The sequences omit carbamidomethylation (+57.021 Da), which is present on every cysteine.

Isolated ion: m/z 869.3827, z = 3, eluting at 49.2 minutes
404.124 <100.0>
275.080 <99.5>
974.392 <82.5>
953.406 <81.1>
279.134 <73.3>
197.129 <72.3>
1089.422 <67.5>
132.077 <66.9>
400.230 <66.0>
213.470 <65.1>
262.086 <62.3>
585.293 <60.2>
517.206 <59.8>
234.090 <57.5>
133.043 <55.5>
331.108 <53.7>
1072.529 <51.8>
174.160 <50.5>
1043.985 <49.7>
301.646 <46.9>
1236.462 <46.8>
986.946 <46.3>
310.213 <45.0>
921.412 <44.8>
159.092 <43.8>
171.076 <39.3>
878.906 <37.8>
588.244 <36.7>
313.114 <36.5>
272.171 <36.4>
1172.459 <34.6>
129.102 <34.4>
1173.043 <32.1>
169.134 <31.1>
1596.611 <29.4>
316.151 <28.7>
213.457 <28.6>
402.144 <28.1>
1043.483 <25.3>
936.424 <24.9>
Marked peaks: 585.293 = y4, 974.392 = y8, 1089.422 = y9, 1236.462 = y10, 1596.611 = y13, 953.406 = y16(2+), 275.080 = b2, 404.124 = b3, 517.206 = b4, 588.244 = b5, 1172.459 = y10-64, 921.412 = y16-64(2+), 310.213 = internal LPV, 133.043 = C(cam) immonium
Possible identities:
  NCELALPVICSIM(ox)N(deam)GGCDHLCR | 90%
Elemental formula: C104H172N32O36S5
Calculated mass: 2605.1216 Da
Matched intensity: 41%
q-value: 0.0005
Neutral mass: 2605.126 Da
Residues the ladder does not order: N1-C2, P7-I9, C10-I12, G15-D18, H19-R22

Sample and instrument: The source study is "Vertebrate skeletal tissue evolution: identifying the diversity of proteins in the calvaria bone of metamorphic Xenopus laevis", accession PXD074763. The analysed material came from Xenopus laevis. Experimental condition: material: calvaria bone (frontoparietal); time: stage NF60 (metamorphic tadpole). Peptides were generated by digestion with trypsin. For these measurements the instrument was Q Exactive HF-X and fragmentation was done by HCD.